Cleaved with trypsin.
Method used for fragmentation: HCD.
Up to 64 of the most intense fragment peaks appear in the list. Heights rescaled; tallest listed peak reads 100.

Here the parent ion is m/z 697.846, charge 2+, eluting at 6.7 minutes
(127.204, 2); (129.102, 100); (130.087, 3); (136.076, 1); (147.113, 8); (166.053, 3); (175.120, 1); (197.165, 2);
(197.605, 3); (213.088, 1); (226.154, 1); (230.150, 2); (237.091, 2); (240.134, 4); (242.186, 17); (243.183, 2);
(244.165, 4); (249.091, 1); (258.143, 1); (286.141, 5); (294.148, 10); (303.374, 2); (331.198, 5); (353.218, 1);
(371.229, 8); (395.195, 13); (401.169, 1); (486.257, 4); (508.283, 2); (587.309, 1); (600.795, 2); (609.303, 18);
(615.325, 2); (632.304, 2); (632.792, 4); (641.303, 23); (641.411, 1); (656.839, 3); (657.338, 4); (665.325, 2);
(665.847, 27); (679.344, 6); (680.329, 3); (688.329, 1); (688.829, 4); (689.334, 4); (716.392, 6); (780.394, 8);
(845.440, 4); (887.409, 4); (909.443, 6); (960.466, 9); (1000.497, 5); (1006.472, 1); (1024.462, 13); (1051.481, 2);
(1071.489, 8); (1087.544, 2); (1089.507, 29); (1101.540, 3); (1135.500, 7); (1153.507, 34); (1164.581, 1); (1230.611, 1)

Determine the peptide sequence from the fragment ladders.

The neutral mass calculated from the precursor m/z 697.846 and charge 2+ is 1393.677 Da.

Starting from water plus a proton (19.018), the y series reads from the C-terminus:
y1 147.113: +128.095 = K
y2 294.148: +147.035 = M(+15.99)
y3 395.195: +101.047 = T
y4 508.283: +113.088 = L/I
y6 679.344: +171.061 = perhaps G + N (order unknown)
y7 780.394: +101.050 = T
y8 909.443: +129.049 = E
y9 1024.462: +115.019 = D
y10 1153.507: +129.045 = E
Difference between MH+ and the last y ion: 241.18 = perhaps K + L/I (order unknown)

The b series is read from the N-terminus and starts from a proton (1.007):
b2 242.186: +241.179 = perhaps K + L/I (order unknown)
b3 371.229: +129.043 = E
b4 486.257: +115.028 = D
b? 887.409: +401.152 = a gap (residues unknown)
b? 1000.497: +113.088 = L/I
b? 1101.540: +101.043 = T
Going from the last b ion to the whole peptide (MH+ minus water): 275.13 = perhaps F + Q, or K + M(+15.99) (order unknown)

Reading, N- to C-terminus: [gap 241.179]EDET[gap 171.061]LTM[+15.9949]K (unresolved stretches are given as masses). Leu and Ile weigh the same, so both are written L.

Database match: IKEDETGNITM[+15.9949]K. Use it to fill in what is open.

- IK: calculated 241.179, observed 241.179
- GN: calculated 171.064, observed 171.061
The whole peptide comes to 1393.676 Da, against 1393.677 measured.

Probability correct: 99%
Annotated peaks: 129.102 = y(1)-H2O | 130.087 = y(1)-NH3 | 147.113 = y(1) | 230.150 = y(2)-CH4SO | 240.134 = int(KE-H2O) | 242.186 = b(2) | 249.091 = int(TM[+15.9949]) | 258.143 = int(KE) | 294.148 = y(2) | 331.198 = y(3)-CH4SO | 353.218 = b(3)-H2O | 371.229 = b(3) | 395.195 = y(3) | 486.257 = b(4) | 508.283 = y(4) | 609.303 = y(11)-CH4SO(2+) | 632.304 = y(11)-H2O(2+) | 632.792 = y(11)-NH3(2+) | 641.303 = y(11)(2+) | 665.847 = prec-CH4SO(2+) | 679.344 = y(6) | 689.334 = prec-NH3(2+) | 716.392 = y(7)-CH4SO | 780.394 = y(7) | 845.440 = y(8)-CH4SO | 887.409 = b(8) | 909.443 = y(8) | 960.466 = y(9)-CH4SO | 1000.497 = b(9) | 1024.462 = y(9) | 1089.507 = y(10)-CH4SO | 1101.540 = b(10) | 1135.500 = y(10)-H2O | 1153.507 = y(10)